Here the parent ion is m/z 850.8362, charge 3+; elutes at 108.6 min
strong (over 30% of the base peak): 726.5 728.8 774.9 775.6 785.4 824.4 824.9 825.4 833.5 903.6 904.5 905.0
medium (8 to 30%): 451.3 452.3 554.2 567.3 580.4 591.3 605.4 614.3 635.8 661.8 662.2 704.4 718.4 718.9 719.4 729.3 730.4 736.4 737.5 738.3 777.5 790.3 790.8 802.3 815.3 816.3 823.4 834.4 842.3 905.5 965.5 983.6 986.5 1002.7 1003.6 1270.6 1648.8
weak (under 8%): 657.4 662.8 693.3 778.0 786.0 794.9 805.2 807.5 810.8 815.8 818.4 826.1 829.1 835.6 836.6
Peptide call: (tmtpro)-STMLPGTC(cam)LGLLVPILEK(tmtpro)
Probability correct: 90%
PTMs: a TMTpro tag on the N-terminus, carbamidomethylation on C8 and a TMTpro tag on K18
Calculated mass: 2549.4822 Da
Precursor mass error: +1.8 ppm
Share of listed intensity explained: 31%
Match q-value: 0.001
Protein: GDP-mannose 6-dehydrogenase (KY5_0166c, A0A291Q116)
Protein positions: 126-143
Species: Streptomyces formicae
Order taken from the database: S1-L4, P5-G10, P14-I15
Annotated peaks:
  903.6 y5
  824.9 b13++
  904.5 y5 iso1
  774.9 b12++
  451.3 y1
  737.5 b4
  580.4 y2
  718.4 b11++
  986.5 b16++
  1002.7 y6
  661.8 b10++
  815.8 b13-H2O++
  693.3 y3

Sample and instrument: Sample species: Streptomyces formicae. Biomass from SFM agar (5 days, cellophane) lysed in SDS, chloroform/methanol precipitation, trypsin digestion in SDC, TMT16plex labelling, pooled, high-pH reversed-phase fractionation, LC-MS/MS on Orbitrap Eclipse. The peptides result from digestion with trypsin. Data were collected with CID fragmentation on Orbitrap Eclipse. MS2 resolution: low (0.5 m/z tolerance).